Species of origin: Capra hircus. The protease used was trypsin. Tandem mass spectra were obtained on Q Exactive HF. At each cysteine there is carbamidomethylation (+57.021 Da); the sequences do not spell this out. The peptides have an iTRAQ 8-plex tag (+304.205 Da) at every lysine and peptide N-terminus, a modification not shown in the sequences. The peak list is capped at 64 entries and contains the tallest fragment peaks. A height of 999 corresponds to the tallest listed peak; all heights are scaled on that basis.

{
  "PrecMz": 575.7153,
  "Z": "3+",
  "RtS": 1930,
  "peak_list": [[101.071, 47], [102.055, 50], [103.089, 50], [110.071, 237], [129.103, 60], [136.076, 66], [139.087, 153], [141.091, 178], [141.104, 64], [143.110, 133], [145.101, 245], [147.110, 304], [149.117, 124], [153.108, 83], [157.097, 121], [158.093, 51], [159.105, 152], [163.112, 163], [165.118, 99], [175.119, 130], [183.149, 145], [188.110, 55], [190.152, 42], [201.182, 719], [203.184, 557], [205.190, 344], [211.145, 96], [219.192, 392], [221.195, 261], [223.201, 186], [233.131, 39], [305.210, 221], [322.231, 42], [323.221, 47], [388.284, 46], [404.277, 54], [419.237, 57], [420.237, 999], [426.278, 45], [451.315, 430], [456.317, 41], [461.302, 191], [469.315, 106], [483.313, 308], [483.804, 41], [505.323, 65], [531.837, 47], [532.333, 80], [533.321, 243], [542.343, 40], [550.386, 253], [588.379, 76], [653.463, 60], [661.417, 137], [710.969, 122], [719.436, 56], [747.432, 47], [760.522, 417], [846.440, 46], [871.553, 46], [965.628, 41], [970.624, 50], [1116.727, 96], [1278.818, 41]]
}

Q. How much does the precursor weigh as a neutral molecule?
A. Evaluating 3 × (m/z − 1.00728) gives 1724.124 Da.

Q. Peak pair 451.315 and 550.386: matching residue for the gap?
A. A difference of 99.071 is observed; it matches valine (V), residue mass 99.068.

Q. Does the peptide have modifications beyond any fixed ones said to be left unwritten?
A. No, nothing to report.

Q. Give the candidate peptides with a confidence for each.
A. DIKPIVK (confidence 98%)

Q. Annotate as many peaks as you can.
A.
  305.210 cleaved tag
  420.237 b1+
  451.315 y1+
  483.313 b3++
  505.323 a2+
  531.837 b4++
  533.321 b2+
  550.386 y2+
  588.379 b5++
  653.463 y6++
  760.522 y4+
  965.628 b3+

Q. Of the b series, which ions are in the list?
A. b1, b2, b3, b4 and b5.

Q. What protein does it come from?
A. Scaffold attachment factor B2 (SAFB2, A0A452FZ05), residues 388 to 394; it is shared, with other genes numbering 5.

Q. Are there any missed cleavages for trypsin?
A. No.

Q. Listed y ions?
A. y1, y2, y4 and y6.